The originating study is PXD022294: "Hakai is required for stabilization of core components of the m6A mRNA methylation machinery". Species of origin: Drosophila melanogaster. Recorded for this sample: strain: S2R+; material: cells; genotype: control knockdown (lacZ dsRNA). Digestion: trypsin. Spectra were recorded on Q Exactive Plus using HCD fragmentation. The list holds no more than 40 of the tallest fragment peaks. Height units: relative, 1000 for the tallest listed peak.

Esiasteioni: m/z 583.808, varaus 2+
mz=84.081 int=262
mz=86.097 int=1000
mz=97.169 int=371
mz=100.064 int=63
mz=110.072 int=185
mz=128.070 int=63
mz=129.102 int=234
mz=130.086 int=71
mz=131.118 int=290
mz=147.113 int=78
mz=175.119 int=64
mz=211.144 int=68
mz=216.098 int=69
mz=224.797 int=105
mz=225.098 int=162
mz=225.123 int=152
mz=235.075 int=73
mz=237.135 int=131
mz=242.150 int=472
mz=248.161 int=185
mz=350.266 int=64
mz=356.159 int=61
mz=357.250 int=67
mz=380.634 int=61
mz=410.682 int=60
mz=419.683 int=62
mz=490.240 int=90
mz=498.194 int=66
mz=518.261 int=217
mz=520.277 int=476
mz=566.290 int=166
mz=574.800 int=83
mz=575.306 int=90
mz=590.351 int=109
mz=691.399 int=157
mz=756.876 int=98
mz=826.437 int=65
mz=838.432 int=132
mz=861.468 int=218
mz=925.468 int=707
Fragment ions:
* 84.081 = imm K-NH3
* 86.097 = imm L/I
* 129.102 = y1-H2O+
* 130.086 = y1-NH3+
* 147.113 = y1+
* 216.098 = int(QS)
* 225.123 = b2-NH3+
* 235.075 = int(SM(ox))
* 242.150 = b2+
* 248.161 = y2+
* 518.261 = y9-H2O++
* 574.800 = precursor-H2O++
* 575.306 = precursor-H2O++ iso1
* 590.351 = y5+
* 691.399 = y6+
* 838.432 = y7+
* 861.468 = y8-CH4SO+
* 925.468 = y8+
Match: IQSM(ox)TTLQTK
Match confidence: 0.99
Could also be: none found
Mods: oxidation on M4
Chemical formula: C48H87N13O18S
Calculated mass: 1165.6013 Da
Explained intensity: 60%
Taxon: Drosophila melanogaster
Residues whose order the peaks leave open: I1-Q2, T6-Q8